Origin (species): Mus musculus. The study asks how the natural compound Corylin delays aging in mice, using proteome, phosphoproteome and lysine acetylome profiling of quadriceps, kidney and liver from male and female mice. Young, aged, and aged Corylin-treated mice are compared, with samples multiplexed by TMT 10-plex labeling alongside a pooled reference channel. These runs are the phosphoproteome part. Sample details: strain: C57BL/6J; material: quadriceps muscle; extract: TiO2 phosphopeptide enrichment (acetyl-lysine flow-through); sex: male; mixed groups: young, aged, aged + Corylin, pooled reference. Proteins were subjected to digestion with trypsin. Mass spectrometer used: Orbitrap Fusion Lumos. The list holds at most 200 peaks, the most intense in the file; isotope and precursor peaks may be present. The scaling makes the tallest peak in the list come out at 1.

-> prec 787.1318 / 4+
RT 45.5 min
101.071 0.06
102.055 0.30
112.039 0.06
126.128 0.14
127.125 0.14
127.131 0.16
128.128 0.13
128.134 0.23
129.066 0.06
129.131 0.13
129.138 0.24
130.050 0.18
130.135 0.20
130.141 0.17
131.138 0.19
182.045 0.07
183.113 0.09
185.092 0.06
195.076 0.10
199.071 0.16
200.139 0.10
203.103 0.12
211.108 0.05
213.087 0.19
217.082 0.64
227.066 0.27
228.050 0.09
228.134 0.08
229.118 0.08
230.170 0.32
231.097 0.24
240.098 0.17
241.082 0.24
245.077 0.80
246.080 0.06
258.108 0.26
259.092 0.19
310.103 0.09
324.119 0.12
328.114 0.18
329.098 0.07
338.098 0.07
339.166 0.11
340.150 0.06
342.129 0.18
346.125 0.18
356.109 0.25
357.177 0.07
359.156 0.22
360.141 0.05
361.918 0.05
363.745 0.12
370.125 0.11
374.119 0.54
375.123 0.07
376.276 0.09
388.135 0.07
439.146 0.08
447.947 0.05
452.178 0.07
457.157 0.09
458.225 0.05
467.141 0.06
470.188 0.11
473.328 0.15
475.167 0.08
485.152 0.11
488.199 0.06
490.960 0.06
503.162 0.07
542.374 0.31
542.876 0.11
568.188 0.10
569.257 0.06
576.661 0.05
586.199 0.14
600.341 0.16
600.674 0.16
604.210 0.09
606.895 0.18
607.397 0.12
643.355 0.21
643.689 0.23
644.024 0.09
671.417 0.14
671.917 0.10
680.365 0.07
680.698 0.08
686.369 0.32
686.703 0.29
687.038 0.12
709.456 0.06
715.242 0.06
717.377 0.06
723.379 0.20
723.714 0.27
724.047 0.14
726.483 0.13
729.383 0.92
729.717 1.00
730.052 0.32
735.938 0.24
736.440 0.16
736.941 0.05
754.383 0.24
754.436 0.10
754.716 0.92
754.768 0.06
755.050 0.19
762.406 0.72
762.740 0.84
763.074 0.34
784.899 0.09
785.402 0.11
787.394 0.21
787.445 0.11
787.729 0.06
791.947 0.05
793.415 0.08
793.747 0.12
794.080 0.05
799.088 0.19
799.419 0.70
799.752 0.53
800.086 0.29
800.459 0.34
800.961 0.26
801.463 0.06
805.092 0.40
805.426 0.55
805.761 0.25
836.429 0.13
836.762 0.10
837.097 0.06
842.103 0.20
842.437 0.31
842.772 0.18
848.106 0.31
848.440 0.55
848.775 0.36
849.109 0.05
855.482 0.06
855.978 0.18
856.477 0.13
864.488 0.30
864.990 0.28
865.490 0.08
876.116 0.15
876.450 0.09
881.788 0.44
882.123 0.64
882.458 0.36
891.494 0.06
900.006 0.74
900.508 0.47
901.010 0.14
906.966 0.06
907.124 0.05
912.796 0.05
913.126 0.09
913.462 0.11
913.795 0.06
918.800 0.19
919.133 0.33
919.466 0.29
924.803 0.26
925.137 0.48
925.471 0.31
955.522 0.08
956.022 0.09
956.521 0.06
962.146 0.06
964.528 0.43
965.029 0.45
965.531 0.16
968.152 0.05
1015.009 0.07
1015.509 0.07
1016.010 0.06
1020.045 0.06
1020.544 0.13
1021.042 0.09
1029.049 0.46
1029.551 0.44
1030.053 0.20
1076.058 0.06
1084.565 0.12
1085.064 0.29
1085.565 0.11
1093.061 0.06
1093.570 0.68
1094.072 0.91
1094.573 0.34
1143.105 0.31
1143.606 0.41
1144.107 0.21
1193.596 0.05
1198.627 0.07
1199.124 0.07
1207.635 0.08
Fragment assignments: 101.071 Q immonium, 102.055 a1, 126.128 reporter ion, 127.125 reporter ion, 127.131 reporter ion, 128.128 reporter ion, 128.134 reporter ion, 129.131 reporter ion, 129.138 reporter ion, 130.135 reporter ion, 130.141 reporter ion, 131.138 reporter ion, 200.139 internal QV-CO, 203.103 internal ET-CO, 211.108 internal VE-H2O, 213.087 internal ET-H2O, 217.082 a2, 227.066 b2-H2O, 228.134 internal QV, 229.118 internal VE, 230.170 tag ion, 231.097 internal ET, 240.098 internal EQ-H2O, 241.082 internal EE-H2O, 245.077 b2, 246.080 b2 isotope, 258.108 internal EQ, 259.092 internal EE, 339.166 internal EQV-H2O, 342.129 internal EET-H2O, 346.125 a3, 356.109 b3-H2O, 357.177 internal EQV, 359.156 internal TEQ, 360.141 internal EET, 361.918 y5 3+, 363.745 y4 2+, 370.125 internal EEE-H2O, 374.119 b3, 375.123 b3 isotope, 376.276 y1, 388.135 internal EEE, 447.947 y7 3+, 458.225 internal TEQV, 473.328 y2, 475.167 a4, 485.152 b4-H2O, 488.199 internal ETEQ, 490.960 y8 3+, 503.162 b4, 542.374 y5 2+, 542.876 y5 2+ isotope, 576.661 y10 3+, 586.199 b5-H2O, 600.341 y11 3+, 600.674 y11 3+ isotope, 604.210 b5, 606.895 y6 2+, 607.397 y6 2+ isotope, 643.355 y12 3+, 643.689 y12 3+ isotope, 644.024 y12 3+ 2nd isotope, 671.417 y7 2+, 671.917 y7 2+ isotope, 686.369 y13 3+, 686.703 y13 3+ isotope, 687.038 y13 3+ 2nd isotope, 709.456 y4-NH3, 715.242 b6-H2O, 726.483 y4, 729.383 y14 3+, 729.717 y14 3+ isotope, 730.052 y14 3+ 2nd isotope, 735.938 y8 2+, 736.440 y8 2+ isotope, 736.941 y8 2+ 2nd isotope, 762.406 y15 3+, 762.740 y15 3+ isotope, 763.074 y15 3+ 2nd isotope, 791.947 y9-NH3 2+, 800.459 y9 2+, 800.961 y9 2+ isotope, 801.463 y9 2+ 2nd isotope, 805.092 y16 3+, 805.426 y16 3+ isotope, 805.761 y16 3+ 2nd isotope, 848.106 y17 3+, 848.440 y17 3+ isotope, 848.775 y17 3+ 2nd isotope, 849.109 y17 3+ 3rd isotope, 855.482 y10-H2O 2+, 855.978 y10-NH3 2+, 856.477 y10-NH3 2+ isotope, 864.488 y10 2+, 864.990 y10 2+ isotope, 865.490 y10 2+ 2nd isotope, 881.788 y18 3+, 882.123 y18 3+ isotope, 882.458 y18 3+ 2nd isotope, 891.494 y11-NH3 2+, 900.006 y11 2+, 900.508 y11 2+ isotope, 901.010 y11 2+ 2nd isotope, 924.803 y19 3+, 925.137 y19 3+ isotope, 925.471 y19 3+ 2nd isotope, 955.522 y12-H2O 2+, 956.022 y12-H2O 2+ isotope, 956.521 y12-H2O 2+ 2nd isotope, 964.528 y12 2+, 965.029 y12 2+ isotope, 965.531 y12 2+ 2nd isotope, 1020.045 y13-H2O 2+, 1020.544 y13-NH3 2+, 1021.042 y13-NH3 2+ isotope, 1029.049 y13 2+, 1029.551 y13 2+ isotope, 1030.053 y13 2+ 2nd isotope, 1084.565 y14-H2O 2+, 1085.064 y14-NH3 2+, 1085.565 y14-NH3 2+ isotope, 1093.570 y14 2+, 1094.072 y14 2+ isotope, 1094.573 y14 2+ 2nd isotope, 1143.105 y15 2+, 1143.606 y15 2+ isotope, 1144.107 y15 2+ 2nd isotope, 1198.627 y16-NH3 2+, 1199.124 y16-NH3 2+ isotope
Rank 1: [Acetyl]-SDEETEQVEEEAQEEEEK[TMT6plex]PRPK[TMT6plex] (confidence 0.99)
Modified residues: acetylation on the N-terminus, a TMT 6/10/11-plex tag on K18 and a TMT 6/10/11-plex tag on K22; Molecular formula: C125[13C]8H211N31[15N]2O54; Calculated monoisotopic mass: 3144.4988 Da; Share of listed intensity explained: 76%; Bond coverage: 19 of 21; From protein: Isoform B4e17 of Troponin T, fast skeletal muscle (Tnnt3, Q9QZ47-12); Precursor neutral mass: 3144.498 Da; Order taken from the database: S1-D2, P19-R20